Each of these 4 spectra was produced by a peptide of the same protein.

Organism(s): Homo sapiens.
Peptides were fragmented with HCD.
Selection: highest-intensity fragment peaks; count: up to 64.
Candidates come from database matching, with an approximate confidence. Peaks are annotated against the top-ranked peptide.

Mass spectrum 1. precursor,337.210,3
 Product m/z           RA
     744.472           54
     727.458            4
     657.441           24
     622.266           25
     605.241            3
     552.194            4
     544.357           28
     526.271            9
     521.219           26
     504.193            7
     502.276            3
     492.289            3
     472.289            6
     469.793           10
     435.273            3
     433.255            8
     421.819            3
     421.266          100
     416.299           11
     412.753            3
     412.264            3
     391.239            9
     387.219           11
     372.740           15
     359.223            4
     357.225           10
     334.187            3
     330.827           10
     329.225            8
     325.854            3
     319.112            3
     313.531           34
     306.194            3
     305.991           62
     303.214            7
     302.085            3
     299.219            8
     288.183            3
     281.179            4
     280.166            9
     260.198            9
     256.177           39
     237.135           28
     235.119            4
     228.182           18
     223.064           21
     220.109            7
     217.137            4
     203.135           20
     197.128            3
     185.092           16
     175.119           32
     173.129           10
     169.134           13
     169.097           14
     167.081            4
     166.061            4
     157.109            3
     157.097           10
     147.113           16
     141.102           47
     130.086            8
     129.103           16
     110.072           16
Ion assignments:
- 421.27: y7^2
- 744.47: y6
- 141.10: a2
- 313.53: y8^3
- 175.12: y1
- 544.36: y4
- 657.44: y5
- 372.74: y6^2
- 169.10: b2
- 416.30: y3
- 469.79: y8^2
- 329.23: y5^2
- 303.21: y2
- 281.18: y7^3
- 412.26: y7-H2O^2
- 412.75: y7-NH3^2
- 157.11: y1-H2O
Proposed sequence: APPSIQIKR - secure, 99%

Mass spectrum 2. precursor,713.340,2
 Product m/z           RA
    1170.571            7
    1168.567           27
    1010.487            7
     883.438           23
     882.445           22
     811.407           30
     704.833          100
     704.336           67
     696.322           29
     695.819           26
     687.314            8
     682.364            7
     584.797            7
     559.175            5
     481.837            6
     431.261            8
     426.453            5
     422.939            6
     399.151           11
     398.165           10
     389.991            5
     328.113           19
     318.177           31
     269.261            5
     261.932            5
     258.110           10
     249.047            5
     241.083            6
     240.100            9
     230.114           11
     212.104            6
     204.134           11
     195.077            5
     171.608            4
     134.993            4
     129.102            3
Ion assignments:
- 704.83: precursor-NH3^2
- 704.34: precursor-H2O^2
- 318.18: y3
- 811.41: y7
- 1168.57: y11
- 882.45: y8
- 328.11: b3-NH3
- 399.15: b4-NH3
- 230.11: a2
- 204.13: y2
- 258.11: b2
- 398.17: b4-H2O
- 240.10: b2-H2O
- 431.26: y4
- 584.80: y11^2
- 682.36: y6
- 241.08: b2-NH3
- 129.10: y1-H2O
Proposed sequence: QESAQAENHLNGK - secure, 99%

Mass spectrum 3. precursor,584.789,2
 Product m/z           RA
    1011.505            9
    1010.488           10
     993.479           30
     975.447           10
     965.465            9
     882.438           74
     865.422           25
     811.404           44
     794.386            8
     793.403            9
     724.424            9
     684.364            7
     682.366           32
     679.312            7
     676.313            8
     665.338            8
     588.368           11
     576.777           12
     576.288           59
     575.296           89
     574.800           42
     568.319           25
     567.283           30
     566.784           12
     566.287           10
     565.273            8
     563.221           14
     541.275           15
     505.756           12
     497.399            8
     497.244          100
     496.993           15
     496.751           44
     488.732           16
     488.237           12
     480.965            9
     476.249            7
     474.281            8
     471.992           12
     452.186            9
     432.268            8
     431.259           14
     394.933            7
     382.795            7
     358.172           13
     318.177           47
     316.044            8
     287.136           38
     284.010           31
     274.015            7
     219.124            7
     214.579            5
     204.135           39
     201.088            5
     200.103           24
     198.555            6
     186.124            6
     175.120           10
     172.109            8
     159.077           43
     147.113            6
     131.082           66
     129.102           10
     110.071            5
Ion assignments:
- 497.24: y9-NH3^2
- 882.44: y8
- 131.08: a2
- 318.18: y3
- 496.75: y9-H2O^2
- 811.40: y7
- 159.08: b2
- 204.14: y2
- 287.14: b3
- 682.37: y6
- 993.48: y9-NH3
- 568.32: y5
- 865.42: y8-NH3
- 200.10: internal AQ
- 541.28: y10^2
- 431.26: y4
- 358.17: b4
- 505.76: y9^2
- 1010.49: y9
- 129.10: y1-H2O
- 793.40: y7-H2O
- 452.19: internal AENH
- 794.39: y7-NH3
- 172.11: internal AQ-CO
- 665.34: y6-NH3
- 186.12: y2-H2O
- 147.11: y1
- 201.09: internal AE
- 110.07: immonium H
Proposed sequence: SAQAENHLNGK - secure, 99%

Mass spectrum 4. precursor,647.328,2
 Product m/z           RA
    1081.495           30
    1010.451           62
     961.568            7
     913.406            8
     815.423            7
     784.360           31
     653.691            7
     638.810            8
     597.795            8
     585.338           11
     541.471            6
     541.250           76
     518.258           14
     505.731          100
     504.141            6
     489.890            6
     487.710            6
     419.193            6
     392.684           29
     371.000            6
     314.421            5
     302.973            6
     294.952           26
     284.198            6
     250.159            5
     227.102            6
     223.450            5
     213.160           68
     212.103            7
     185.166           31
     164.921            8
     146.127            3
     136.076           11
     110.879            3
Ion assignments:
- 505.73: y8^2
- 541.25: y9^2
- 213.16: b2
- 1010.45: y8
- 784.36: y6
- 185.17: a2
- 1081.50: y9
- 392.68: y6^2
- 518.26: y4
- 597.80: y10^2
- 638.81: precursor-NH3^2
- 913.41: y7
- 284.20: b3
- 227.10: internal PE
- 419.19: y3
Proposed sequence: VLAPEHEVRED - secure, 99%

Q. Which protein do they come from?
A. Intraflagellar transport protein 43 homolog (IFT43, Q96FT9).

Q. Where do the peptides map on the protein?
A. QESAQAENHLNGK (28-40), SAQAENHLNGK (30-40), APPSIQIKR (120-128), VLAPEHEVRED (160-170).

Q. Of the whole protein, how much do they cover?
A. Out of 208 residues, 33; that is 16%.